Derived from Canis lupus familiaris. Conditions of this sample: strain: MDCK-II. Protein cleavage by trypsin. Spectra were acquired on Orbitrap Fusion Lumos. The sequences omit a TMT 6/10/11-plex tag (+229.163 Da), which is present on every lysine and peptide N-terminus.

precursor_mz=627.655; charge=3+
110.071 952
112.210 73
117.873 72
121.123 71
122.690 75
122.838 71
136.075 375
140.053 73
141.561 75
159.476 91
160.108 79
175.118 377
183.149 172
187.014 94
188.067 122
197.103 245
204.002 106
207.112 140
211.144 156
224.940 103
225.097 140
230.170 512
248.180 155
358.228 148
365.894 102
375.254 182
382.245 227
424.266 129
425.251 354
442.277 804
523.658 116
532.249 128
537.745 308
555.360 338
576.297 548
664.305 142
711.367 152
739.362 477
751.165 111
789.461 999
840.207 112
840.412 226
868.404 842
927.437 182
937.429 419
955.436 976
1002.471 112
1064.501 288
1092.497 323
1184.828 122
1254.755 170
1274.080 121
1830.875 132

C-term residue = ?
R, arginine.

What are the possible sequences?
QW[Dioxidation]YESHYALPLGR
Chance of being right: 90%

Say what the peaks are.
mz,ion
110.071,Imm-H
136.075,Imm-Y
175.118,y(1)
183.149,int(LP-CO)
197.103,int(SH-CO)
211.144,int(LP)
225.097,int(SH)
230.170,whole tag
358.228,b(1)
424.266,y(4)-H2O
425.251,y(4)-NH3
442.277,y(4)
537.745,b(6)-H2O++
555.360,y(5)
576.297,b(2)
711.367,a(3)
739.362,b(3)
789.461,y(7)
840.412,a(4)
868.404,b(4)
927.437,a(5)
937.429,b(5)-H2O
955.436,b(5)
1064.501,a(6)
1092.497,b(6)

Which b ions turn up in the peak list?
b1, b2, b3, b4, b5 and b6.

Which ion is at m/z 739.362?
m/z 739.362 is b(3): the first 3 residues (QWY), charge 1+.